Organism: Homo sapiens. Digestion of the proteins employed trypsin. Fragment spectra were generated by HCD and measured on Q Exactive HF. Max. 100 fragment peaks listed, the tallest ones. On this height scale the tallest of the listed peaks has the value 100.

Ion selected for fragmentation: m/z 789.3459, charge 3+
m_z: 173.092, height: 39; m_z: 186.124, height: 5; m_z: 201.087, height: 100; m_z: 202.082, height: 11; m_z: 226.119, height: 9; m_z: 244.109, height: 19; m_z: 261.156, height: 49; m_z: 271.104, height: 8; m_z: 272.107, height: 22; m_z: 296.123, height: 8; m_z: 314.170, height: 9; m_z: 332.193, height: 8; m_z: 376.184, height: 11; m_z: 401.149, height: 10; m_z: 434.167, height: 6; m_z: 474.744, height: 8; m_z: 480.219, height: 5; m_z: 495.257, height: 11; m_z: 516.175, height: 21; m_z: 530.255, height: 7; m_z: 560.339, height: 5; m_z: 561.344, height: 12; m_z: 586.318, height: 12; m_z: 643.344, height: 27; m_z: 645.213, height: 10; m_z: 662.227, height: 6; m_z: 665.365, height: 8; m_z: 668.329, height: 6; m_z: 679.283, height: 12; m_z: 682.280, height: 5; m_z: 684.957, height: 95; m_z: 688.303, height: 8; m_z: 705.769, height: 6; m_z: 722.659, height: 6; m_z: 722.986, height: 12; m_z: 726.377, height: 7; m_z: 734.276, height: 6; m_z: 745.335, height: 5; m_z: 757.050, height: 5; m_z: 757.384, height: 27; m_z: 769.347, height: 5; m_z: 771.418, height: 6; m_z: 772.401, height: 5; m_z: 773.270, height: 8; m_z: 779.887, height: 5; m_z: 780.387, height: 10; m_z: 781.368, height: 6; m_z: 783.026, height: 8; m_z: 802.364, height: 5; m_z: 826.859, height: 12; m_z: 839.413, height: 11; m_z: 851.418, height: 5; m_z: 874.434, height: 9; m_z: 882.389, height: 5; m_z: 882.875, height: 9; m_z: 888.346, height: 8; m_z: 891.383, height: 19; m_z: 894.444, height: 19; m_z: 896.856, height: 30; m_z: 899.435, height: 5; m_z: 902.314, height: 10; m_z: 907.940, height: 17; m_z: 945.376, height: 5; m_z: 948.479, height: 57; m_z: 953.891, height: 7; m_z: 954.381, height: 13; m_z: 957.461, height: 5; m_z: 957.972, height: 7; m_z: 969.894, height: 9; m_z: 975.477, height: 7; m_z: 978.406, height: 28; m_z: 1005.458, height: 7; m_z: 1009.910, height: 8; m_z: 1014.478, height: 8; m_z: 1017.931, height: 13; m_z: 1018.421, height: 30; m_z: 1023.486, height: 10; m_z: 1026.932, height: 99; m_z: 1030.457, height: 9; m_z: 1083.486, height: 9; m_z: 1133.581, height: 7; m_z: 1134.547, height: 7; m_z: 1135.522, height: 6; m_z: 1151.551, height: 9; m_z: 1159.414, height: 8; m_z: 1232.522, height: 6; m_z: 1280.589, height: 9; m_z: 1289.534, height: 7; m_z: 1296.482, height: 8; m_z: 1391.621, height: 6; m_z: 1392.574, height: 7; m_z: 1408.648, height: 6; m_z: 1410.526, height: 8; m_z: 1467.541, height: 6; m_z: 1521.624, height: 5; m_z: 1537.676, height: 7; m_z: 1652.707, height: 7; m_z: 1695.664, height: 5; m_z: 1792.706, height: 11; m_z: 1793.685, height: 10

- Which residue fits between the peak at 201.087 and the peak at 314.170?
  Delta = 113.083; match: leucine or isoleucine (L/I) (residue mass 113.084).

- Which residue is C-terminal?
  K = lysine.

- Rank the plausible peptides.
    AEIPC[+71.0371]EDEQEQEHNGPLDNK | secure

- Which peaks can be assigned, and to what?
  y2 (261.156); y3 (376.184); y5 (586.318); y6 (643.344); y7 (757.384); y8 (894.444); y9 (1023.486); y10 (1151.551); y11 (1280.589); y12 (1408.648); y13 (1537.676); y13 2+ (769.347); y14 (1652.707); y14 2+ (826.859); y15 2+ (891.383); y16 2+ (978.406); y17 2+ (1026.932); y17 3+ (684.957); b2 (201.087); b3 (314.170); y12-NH3 (1391.621); y15-NH3 2+ (882.875); y16-NH3 2+ (969.894); y17-H2O 2+ (1017.931); y17-NH3 2+ (1018.421); a2 (173.092); internal-PC[+71.0371]-CO (244.109); internal-PC[+71.0371] (272.107); internal-PC[+71.0371]E (401.149); internal-PC[+71.0371]ED (516.175)